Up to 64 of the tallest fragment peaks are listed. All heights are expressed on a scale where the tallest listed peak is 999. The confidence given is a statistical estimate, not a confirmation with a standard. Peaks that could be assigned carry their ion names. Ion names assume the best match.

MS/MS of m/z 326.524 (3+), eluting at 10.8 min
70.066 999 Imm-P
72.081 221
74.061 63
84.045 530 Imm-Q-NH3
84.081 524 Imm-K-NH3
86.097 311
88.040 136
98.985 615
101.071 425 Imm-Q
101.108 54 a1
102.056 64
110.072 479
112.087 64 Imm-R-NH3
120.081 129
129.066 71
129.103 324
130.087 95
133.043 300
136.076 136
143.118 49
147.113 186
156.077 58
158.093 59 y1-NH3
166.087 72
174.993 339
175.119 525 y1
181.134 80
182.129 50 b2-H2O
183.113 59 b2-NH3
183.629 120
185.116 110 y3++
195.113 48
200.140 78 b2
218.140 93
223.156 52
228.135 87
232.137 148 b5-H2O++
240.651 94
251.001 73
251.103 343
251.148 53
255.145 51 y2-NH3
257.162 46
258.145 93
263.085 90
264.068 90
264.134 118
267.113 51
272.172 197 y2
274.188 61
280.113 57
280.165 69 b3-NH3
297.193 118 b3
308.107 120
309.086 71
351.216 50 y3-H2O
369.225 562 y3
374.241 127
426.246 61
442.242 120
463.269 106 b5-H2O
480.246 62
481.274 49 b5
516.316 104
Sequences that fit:
* KAPPSQPPR - 0.99
Monoisotopic mass: 976.5454 Da | Intensity explained: 45% | Bonds covered: 6 of 8 | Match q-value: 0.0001 | Protein: Contactin-1 (Cntn1, P12960) | Residues the ladder does not order: K1-A2, P4-S5

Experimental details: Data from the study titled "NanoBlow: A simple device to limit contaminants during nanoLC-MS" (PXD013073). This one is from Mus musculus. The study tests a simple gas-curtain device (NanoBlow) that keeps contaminant ions out of the mass spectrometer inlet during nanoLC-MS. A mouse brain tryptic digest was injected repeatedly at two peptide loads to follow contaminant build-up and peptide identifications over many injections. Sample conditions: material: brain tryptic digest; dose: 100 ng peptide injected. The protein sample was treated with trypsin for digestion. Note that the data were acquired on Q Exactive with HCD fragmentation.